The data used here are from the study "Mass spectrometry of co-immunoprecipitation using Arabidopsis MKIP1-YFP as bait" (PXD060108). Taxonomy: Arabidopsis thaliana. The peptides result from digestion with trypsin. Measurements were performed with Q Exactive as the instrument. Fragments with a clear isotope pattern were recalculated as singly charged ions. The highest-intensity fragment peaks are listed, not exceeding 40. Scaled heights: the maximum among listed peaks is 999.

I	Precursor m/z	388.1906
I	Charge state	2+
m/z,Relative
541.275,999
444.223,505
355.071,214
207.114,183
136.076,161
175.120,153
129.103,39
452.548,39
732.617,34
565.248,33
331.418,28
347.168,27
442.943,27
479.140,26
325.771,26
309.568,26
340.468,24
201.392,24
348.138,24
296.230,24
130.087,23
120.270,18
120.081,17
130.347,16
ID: YAPPGDR
Probability: 0.95
Also possible: n/a
PTMs: none
Formula: C34H50N10O11
Calculated monoisotopic mass: 774.3661 Da
Error: +0.8 ppm
Explained intensity: 75%
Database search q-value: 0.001
Precursor neutral mass: 774.367 Da
Stretches of unproven order: Y1-A2, G5-D6
Annotated peaks: 136.076 -> immonium Y, 175.120 -> y1, 207.114 -> a2, 347.168 -> y3, 444.223 -> y4, 541.275 -> y5